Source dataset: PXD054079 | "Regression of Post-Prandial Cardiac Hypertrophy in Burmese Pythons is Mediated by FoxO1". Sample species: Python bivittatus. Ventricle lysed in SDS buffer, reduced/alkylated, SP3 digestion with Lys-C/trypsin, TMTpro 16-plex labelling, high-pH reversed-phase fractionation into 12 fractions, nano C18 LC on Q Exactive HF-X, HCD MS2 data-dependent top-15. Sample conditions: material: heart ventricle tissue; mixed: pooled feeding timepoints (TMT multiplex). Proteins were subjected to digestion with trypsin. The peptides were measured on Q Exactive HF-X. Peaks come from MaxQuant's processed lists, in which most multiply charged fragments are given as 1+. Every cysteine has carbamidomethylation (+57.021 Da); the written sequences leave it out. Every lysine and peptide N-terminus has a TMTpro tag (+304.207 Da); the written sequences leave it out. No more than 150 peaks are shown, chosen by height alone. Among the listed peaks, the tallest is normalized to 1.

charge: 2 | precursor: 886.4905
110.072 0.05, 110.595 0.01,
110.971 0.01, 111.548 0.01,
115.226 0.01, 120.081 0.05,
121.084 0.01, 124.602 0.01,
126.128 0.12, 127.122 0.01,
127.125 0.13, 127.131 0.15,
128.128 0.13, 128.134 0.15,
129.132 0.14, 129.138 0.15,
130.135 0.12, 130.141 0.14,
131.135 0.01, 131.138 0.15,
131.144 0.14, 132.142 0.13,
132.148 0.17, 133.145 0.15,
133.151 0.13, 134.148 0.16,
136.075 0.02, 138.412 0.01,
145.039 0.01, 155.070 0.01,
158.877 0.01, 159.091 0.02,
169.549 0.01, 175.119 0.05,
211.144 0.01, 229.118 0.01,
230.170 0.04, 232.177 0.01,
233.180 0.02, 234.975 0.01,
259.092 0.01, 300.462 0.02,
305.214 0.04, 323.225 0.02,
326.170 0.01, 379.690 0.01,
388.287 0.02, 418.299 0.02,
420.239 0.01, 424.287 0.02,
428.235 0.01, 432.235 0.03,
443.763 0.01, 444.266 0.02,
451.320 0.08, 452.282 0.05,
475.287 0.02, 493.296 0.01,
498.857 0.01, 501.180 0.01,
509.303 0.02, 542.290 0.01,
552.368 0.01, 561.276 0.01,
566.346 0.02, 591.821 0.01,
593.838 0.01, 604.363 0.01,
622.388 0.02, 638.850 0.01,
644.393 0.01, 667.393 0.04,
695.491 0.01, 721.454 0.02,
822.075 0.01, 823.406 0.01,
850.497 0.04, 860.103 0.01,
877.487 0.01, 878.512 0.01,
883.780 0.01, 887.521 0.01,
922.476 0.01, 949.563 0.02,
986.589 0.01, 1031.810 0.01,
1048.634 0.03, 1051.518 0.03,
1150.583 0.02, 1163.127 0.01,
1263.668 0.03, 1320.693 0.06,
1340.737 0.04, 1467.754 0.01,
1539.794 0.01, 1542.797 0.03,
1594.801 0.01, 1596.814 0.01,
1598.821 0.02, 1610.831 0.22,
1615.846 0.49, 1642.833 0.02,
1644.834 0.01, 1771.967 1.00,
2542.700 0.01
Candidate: FGLVEVVYEWAR (99%)
Modifications: only the fixed ones | Calculated monoisotopic mass: 1770.9629 Da | Error: +2.0 ppm | Explained intensity: 72% | Bond coverage: 10 of 11 | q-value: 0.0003 | Order taken from the database: W10-A11
What each peak is:
1771.967	precursor
132.148	reporter ion
134.148	reporter ion
131.138	reporter ion
128.134	reporter ion
133.145	reporter ion
127.131	reporter ion
129.138	reporter ion
130.141	reporter ion
129.132	reporter ion
131.144	reporter ion
127.125	reporter ion
132.142	reporter ion
133.151	reporter ion
128.128	reporter ion
126.128	reporter ion
130.135	reporter ion
1320.693	y11
175.119	y1
452.282	b1
120.081	Imm-F
850.497	b5
305.214	intact tag
1340.737	b9
1048.634	b7
432.235	y3
1263.668	y10
1051.518	y8
1150.583	y9
949.563	b6
424.287	a1
136.075	Imm-Y
159.091	Imm-W
622.388	b3
509.303	b2
721.454	b4
922.476	y7
877.487	precursor-H2O(2+)
131.135	reporter ion
127.122	reporter ion
823.406	y6
121.084	Imm-F iso1
561.276	y4